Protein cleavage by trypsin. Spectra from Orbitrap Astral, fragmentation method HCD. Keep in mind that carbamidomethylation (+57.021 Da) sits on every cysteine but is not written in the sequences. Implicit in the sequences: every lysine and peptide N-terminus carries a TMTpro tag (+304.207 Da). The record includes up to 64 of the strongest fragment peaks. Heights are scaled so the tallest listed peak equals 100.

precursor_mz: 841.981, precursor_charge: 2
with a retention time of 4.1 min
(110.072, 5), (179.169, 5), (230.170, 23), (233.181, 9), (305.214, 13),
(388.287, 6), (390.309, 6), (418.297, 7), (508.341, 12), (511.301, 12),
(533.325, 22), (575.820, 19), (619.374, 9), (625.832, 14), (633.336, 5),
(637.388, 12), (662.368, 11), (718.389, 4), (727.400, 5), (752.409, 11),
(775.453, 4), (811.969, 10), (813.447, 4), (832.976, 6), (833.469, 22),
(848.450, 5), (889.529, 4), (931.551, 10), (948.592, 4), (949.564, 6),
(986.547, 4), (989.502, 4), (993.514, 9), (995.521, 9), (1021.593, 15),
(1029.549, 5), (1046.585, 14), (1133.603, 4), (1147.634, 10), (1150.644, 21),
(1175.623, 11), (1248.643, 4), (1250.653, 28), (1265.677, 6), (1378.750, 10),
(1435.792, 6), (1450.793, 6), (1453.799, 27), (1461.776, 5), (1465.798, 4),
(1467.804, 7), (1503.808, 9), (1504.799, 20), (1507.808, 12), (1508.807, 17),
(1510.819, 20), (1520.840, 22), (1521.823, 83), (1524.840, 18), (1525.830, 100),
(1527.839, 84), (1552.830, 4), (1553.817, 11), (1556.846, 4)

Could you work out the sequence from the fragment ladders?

In neutral form, the 2+ precursor at m/z 841.981 has a mass of 1681.947 Da.

Series: y; read from: C-terminus; start: water plus a proton (19.018):
y2 508.341: +489.323 = a gap that may be G + K(+304.21) (this step gives no order)
y3 637.388: +129.047 = E
y4 752.409: +115.021 = D
y6 1021.593: +269.184 = a gap that may be L/I + R (this step gives no order)
y7 1150.644: +129.051 = E
y8 1265.677: +115.033 = D
The gap from the last y ion to the whole peptide (MH+) is 417.28, which corresponds to L/I with the terminal +304.21

b ions read from the N-terminal end; the starting point is a proton (1.007):
b1 418.297: +417.290 = L/I with the terminal +304.21
b2 533.325: +115.028 = D
b3 662.368: +129.043 = E
b4 775.453: +113.085 = L/I
b5 931.551: +156.098 = R
b6 1046.585: +115.034 = D
b7 1175.623: +129.038 = E
Step from the last b ion to MH+ less water: 489.32 = a gap that may be G + K(+304.21) (this step gives no order)

Together the steps give LDELRDE[489.323], with each open stretch written as its mass. I and L are not distinguished.

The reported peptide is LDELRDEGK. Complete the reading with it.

GK(tmtpro) weighs 489.324, for the gap of 489.323.
Peptide mass: 1681.950 Da (calculated).

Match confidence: 0.99
Annotation: 533.325 = b2 | 833.469 = precursor-17^2 | 1150.644 = y7 | 575.820 = y7^2 | 1021.593 = y6 | 1046.585 = b6 | 305.214 = cleaved tag | 508.341 = y2 | 637.388 = y3 | 511.301 = y6^2 | 662.368 = b3 | 1175.623 = b7 | 752.409 = y4 | 1147.634 = a7 | 931.551 = b5 | 619.374 = y3-18 | 418.297 = b1 | 832.976 = precursor-18^2 | 390.309 = a1 | 1265.677 = y8 | 1029.549 = b6-17 | 633.336 = y8^2 | 775.453 = b4 | 1133.603 = y7-17 | 1248.643 = y8-17